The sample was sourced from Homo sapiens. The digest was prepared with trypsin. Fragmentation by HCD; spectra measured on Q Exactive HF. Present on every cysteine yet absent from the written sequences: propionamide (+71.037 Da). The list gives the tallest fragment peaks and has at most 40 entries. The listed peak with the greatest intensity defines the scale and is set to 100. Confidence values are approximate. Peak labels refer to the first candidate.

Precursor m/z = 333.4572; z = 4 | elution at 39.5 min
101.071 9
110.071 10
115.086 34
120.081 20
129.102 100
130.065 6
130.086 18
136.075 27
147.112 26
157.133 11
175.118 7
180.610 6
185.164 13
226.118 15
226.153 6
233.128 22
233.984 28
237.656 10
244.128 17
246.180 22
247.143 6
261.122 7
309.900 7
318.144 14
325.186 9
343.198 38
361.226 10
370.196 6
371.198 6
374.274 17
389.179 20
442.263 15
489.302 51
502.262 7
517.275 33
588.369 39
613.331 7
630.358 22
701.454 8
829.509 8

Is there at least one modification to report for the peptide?
No, none to report.

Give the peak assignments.
y1 +K (147.112), y2 +V (246.180), y3 +K (374.274), y4 +D (489.302), y5 +V (588.369), y6 +L (701.454), y8 +GA (829.509), b6 (630.358), y1-H2O (129.102), y1-NH3 (130.086), b6-NH3 (613.331), int(PYG) (318.144), int(VDK) (343.198), int(PYGA) (389.179), int(VDKV) (442.263), int(PYGAL) (502.262), imm Y (136.075)

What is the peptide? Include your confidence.
LKPYGALVDKVK (99%)